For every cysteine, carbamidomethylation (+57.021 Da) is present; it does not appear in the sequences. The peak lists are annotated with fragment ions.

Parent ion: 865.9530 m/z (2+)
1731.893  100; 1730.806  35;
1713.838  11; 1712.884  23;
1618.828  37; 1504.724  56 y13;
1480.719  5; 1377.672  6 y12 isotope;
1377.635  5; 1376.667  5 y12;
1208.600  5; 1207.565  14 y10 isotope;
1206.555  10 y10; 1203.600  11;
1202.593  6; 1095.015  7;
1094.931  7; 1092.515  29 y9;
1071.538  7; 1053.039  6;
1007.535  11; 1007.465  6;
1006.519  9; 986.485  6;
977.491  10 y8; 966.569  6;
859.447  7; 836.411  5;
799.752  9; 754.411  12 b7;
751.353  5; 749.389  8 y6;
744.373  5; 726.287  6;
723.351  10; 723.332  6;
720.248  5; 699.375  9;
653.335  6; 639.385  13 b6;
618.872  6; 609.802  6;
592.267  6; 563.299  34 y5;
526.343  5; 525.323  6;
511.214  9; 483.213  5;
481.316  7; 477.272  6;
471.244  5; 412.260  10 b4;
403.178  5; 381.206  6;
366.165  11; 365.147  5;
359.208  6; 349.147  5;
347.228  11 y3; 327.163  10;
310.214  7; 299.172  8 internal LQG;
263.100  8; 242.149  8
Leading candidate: LLQGLNDIDWSESIK
Confidence: very strong
Theoretical neutral mass: 1729.8887 Da
Precursor error: +1.6 ppm
Matched intensity: 31%
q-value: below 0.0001
Organism: Flavobacterium johnsoniae
Stretches of unproven order: I8-D9, S11-E12, S13-K15

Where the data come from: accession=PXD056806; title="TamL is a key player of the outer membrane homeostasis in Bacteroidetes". Species: Flavobacterium johnsoniae. Cleaved with trypsin. The instrument used was timsTOF Pro.